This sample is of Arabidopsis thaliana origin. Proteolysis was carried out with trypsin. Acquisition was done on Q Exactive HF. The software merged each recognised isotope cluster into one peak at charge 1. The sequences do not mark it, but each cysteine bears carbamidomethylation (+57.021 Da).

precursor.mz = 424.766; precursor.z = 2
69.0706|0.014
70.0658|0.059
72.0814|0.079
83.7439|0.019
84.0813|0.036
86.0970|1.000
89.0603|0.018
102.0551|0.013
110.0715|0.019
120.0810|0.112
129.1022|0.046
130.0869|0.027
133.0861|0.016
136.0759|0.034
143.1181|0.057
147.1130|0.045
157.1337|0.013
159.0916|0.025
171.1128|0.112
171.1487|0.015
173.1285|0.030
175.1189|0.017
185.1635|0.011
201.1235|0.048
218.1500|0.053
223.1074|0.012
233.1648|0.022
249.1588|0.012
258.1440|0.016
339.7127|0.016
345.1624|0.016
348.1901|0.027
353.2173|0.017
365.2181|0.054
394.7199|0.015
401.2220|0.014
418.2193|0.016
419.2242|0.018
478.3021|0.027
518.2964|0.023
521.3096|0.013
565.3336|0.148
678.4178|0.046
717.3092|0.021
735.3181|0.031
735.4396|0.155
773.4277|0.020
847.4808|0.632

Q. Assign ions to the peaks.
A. 147.1130 -> y1 +K | 218.1500 -> y2 +A | 365.2181 -> y3 +F | 478.3021 -> y4 +L | 565.3336 -> y5 +S | 678.4178 -> y6 +I | 339.7127 -> y6^2 | 735.4396 -> y7 +G | 171.1128 -> b2 +LG | 129.1022 -> y1-H2O | 130.0869 -> y1-NH3 | 201.1235 -> y2-NH3 | 348.1901 -> y3-NH3 | 353.2173 -> b4-H2O | 143.1181 -> a2 | 258.1440 -> internal GIS | 84.0813 -> imm(K-NH3) | 86.0970 -> imm(L/I) | 120.0810 -> imm(F)

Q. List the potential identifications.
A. LGISLFAK - very high, 99%